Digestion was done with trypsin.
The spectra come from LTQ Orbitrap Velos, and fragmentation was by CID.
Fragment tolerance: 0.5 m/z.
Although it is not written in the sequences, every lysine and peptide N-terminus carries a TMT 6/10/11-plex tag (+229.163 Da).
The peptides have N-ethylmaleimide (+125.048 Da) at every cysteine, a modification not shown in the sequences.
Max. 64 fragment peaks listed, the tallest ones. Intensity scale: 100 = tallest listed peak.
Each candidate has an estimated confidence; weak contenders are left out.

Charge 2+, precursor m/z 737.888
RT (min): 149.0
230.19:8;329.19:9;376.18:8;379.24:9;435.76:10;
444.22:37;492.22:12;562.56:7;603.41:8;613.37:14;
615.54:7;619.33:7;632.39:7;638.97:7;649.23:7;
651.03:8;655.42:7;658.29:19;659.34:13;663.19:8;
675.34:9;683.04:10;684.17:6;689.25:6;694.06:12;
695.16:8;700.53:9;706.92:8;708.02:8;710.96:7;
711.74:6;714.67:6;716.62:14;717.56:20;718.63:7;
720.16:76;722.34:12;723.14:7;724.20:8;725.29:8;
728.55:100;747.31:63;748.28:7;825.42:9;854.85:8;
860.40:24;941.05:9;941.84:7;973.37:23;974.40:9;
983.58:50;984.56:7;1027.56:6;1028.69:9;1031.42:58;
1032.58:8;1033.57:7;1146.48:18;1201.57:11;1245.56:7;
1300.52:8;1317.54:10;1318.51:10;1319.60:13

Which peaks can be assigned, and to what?
329.19 is b1, 444.22 is b2, 632.39 is b4, 747.31 is b5, 748.28 is b5 isotope, 825.42 is y6-H2O, 860.40 is b6, 973.37 is b7, 974.40 is y7, 1031.42 is y8, 1032.58 is y8 isotope, 1146.48 is y9, 1201.57 is b8, 1300.52 is b9

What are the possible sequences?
{"VDGMDILCVR": "99%"}

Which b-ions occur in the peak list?
b1, b2, b4, b5, b6, b7, b8 and b9.